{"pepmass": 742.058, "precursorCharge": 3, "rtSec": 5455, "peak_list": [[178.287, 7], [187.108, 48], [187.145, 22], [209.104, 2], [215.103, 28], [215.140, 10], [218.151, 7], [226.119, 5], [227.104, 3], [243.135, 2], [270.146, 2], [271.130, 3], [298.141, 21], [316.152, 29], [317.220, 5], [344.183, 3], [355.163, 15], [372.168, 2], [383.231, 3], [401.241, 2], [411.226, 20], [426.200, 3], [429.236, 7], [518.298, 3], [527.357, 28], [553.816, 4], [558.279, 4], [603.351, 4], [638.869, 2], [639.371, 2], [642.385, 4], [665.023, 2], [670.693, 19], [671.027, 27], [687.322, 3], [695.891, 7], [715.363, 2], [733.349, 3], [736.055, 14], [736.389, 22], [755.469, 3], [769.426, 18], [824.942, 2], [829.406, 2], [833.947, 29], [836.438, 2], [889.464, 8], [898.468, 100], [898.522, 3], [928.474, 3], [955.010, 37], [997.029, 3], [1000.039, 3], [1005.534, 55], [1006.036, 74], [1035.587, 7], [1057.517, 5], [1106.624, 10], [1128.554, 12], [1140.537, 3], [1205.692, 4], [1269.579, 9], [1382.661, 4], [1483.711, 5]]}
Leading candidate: DVTIEEFNAVAHE(me)LDPIVAK - probable, 90%
Matched intensity: 88%
Cleavages seen: 16 of 19
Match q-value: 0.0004
Observed mass: 2223.152 Da
Peak annotations:
898.468  y16(2+)
1006.036  y18(2+) isotope
1005.534  y18(2+)
187.108  a2
955.010  y17(2+)
316.152  b3
833.947  y15(2+)
527.357  y5
215.103  b2
671.027  y18(3+) isotope
736.389  parent-NH3(3+)
187.145  internal TI-CO
298.141  b3-H2O
411.226  b4-H2O
670.693  y18(3+)
769.426  y14(2+)
736.055  parent-H2O(3+)
1106.624  y10
215.140  internal TI
889.464  y16-H2O(2+)
429.236  b4
695.891  y13(2+)
1035.587  y9
218.151  y2
317.220  y3
558.279  b5
1205.692  y11
603.351  y11(2+)
553.816  y10(2+)
642.385  y6
898.522  y8
997.029  y18-NH3(2+)
518.298  y9(2+)
344.183  internal TIE
755.469  y7
687.322  b6
639.371  y12(2+) isotope
209.104  internal AH
638.869  y12(2+)
401.241  a4
243.135  internal IE
824.942  y15-H2O(2+)

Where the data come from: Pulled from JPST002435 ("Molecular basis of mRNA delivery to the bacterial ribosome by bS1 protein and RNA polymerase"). The origin of the sample is Escherichia coli. Sample conditions: fraction: peptide SEC fraction 7. For digestion, trypsin was used. Acquisition: HCD on Orbitrap Fusion Lumos.